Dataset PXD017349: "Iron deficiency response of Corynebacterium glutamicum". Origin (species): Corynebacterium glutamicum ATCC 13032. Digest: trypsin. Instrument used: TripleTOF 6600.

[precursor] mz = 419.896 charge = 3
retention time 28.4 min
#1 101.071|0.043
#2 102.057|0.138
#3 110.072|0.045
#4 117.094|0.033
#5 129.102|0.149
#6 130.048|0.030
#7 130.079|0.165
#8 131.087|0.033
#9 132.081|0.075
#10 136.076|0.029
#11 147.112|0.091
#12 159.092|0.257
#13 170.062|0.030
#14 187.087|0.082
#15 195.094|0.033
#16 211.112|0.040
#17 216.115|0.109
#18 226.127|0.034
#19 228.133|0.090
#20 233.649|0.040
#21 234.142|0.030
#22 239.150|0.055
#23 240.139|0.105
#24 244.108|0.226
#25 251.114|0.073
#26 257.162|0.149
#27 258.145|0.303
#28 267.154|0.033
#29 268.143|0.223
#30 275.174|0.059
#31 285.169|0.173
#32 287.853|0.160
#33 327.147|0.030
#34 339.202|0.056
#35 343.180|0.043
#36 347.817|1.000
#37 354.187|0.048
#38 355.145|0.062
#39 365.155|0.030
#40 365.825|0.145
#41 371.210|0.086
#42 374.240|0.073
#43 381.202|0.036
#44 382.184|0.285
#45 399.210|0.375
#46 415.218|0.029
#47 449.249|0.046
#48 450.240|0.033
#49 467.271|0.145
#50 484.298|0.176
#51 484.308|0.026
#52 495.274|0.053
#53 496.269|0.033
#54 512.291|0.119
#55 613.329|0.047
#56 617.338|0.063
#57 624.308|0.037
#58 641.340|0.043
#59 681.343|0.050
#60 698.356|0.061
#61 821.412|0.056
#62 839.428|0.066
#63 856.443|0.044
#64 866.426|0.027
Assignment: QRNIEGWVQK
Probability: 99%
PTMs: none
Matched intensity: 47%
From protein: Bifunctional protein GlmU (glmU, Q8NRU8)
Protein positions: 454-463
Neutral mass: 1256.666 Da
Residues whose order the peaks leave open: Q1-R2
Peak identities:
  147.112 y(1)
  275.174 y(2)
  374.240 y(3)
  617.338 y(5)
  285.169 b(2)
  399.210 b(3)
  512.291 b(4)
  641.340 b(5)
  698.356 b(6)
  129.102 y(1)-H2O
  257.162 y(2)-H2O
  258.145 y(2)-NH3
  267.154 b(2)-H2O
  268.143 b(2)-NH3
  381.202 b(3)-H2O
  382.184 b(3)-NH3
  495.274 b(4)-NH3
  624.308 b(5)-NH3
  681.343 b(6)-NH3
  866.426 b(7)-H2O
  101.071 a(1)
  371.210 a(3)
  484.298 a(4)
  102.057 imm E
  159.092 imm W